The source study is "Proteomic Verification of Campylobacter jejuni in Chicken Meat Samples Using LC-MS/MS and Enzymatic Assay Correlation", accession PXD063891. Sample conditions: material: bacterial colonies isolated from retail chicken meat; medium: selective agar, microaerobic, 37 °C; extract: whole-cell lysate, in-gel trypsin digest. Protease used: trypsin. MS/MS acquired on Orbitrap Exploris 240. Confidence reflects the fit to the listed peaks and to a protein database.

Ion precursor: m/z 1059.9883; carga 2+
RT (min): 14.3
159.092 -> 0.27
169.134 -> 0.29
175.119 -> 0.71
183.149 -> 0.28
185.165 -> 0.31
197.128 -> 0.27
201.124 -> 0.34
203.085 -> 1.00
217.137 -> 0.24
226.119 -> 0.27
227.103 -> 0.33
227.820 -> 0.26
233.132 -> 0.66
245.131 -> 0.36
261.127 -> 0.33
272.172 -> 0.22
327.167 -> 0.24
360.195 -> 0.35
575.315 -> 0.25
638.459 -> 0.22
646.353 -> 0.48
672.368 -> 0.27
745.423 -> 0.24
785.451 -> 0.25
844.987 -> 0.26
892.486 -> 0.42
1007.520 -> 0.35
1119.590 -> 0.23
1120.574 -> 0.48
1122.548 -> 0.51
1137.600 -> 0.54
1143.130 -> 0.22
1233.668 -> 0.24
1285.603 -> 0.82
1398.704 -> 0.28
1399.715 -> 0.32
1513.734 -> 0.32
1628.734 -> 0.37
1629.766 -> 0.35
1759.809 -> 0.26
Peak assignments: 175.119 y1+ | 197.128 b2-CH4SO+ | 233.132 a2+ | 261.127 b2+ | 360.195 b3+ | 575.315 y5+ | 646.353 y6+ | 745.423 y7+ | 892.486 y8+ | 1007.520 y9+ | 1122.548 y10+ | 1285.603 y11+ | 1398.704 y12+ | 1399.715 y12+ isotope | 1513.734 y13+ | 1628.734 y14+ | 1759.809 y15+
Possible peptides: {"M[Oxidation]IVMDDIYDDFVAGLTER": "70%", "M[Oxidation]IVMDDIYDDFVAGITER": "30%"}
These differ only by I and L, which have the same mass.